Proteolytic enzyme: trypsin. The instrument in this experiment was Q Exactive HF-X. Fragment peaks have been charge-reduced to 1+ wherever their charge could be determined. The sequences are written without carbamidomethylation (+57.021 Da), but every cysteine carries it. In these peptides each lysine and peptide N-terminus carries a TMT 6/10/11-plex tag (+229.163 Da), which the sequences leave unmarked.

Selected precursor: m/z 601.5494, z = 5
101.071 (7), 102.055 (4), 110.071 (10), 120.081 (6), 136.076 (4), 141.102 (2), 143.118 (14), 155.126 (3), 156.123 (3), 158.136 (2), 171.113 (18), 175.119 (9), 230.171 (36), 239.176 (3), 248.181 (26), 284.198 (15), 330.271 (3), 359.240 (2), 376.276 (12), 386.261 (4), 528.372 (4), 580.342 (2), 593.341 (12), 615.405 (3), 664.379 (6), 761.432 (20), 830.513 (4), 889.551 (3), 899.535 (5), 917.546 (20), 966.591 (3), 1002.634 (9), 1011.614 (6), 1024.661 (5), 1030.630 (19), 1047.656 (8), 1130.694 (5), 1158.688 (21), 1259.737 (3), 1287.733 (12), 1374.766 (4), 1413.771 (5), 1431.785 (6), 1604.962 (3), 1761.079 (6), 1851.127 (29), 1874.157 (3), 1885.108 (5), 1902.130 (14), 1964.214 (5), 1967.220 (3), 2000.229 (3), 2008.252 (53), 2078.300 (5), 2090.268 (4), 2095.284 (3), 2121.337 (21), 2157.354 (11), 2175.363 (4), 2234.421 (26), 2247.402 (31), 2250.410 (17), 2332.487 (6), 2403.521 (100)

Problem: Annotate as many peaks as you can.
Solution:
175.12: y_1 +R
359.24: y_3 +AI
593.34: y_5 +SF
664.38: y_6 +A
761.43: y_7 +P
830.51: b_5
917.55: b_6 +S
1030.63: b_7 +L
1158.69: b_8 +Q
1287.73: b_9 +E
1374.77: b_10 +S
1431.79: b_11 +G
1902.13: b_13 +LK
899.54: b_6-H2O
1413.77: b_11-H2O
1885.11: b_13-NH3
889.55: a_6
1002.63: a_7
1130.69: a_8
1259.74: a_9
528.37: int GLK
615.41: int SGLK
101.07: imm. Q
102.06: imm. E
120.08: imm. F
230.17: cleaved tag

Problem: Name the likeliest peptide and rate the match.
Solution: RLTVMSLQESGLKVNQPASFAIR
Estimated confidence: 0.99

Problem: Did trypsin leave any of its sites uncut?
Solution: The missed-cleavage count is 2, with no cut after R1 and K13.

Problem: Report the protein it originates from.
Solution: Filamin-B (FLNB, O75369), residues 2289 to 2311.